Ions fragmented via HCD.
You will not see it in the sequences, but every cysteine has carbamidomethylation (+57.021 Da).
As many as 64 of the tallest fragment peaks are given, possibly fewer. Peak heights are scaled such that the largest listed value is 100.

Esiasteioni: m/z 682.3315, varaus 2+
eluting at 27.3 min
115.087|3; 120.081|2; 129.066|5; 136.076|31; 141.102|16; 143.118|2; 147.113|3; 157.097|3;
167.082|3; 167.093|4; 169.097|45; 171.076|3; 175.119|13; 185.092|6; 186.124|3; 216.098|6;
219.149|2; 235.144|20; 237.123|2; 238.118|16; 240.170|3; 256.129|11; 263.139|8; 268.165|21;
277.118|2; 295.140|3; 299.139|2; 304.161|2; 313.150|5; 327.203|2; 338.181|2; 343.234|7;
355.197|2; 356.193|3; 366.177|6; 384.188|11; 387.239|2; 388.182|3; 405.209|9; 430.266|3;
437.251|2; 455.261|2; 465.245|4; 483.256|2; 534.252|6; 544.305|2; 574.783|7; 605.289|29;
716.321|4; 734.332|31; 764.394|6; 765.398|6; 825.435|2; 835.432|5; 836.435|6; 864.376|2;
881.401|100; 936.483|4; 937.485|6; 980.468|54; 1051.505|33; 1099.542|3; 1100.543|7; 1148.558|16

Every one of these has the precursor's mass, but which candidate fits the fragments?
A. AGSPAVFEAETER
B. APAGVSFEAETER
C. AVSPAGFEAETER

(A)
Ion types: b and y; matched: 16 for A, 9 for B and 9 for C.

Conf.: confident, 99%
Fragment matches:
175.119: y1 +R
304.161: y2 +E
405.209: y3 +T
534.252: y4 +E
605.289: y5 +A
734.332: y6 +E
881.401: y7 +F
980.468: y8 +V
1051.505: y9 +A
1148.558: y10 +P
574.783: y10^2
129.066: b2 +AG
216.098: b3 +S
313.150: b4 +P
384.188: b5 +A
483.256: b6 +V
388.182: y3-17
716.321: y6-18
864.376: y7-17
295.140: b4-18
366.177: b5-18
465.245: b6-18
356.193: a5
455.261: a6
141.102: int(PA-28)
157.097: int(SP-28)
167.082: int(SP-18)
169.097: int(PA)
185.092: int(SP)
238.118: int(SPA-18)
256.129: int(SPA)
268.165: int(PAV)
277.118: int(FE)
355.197: int(SPAV)
120.081: Imm-F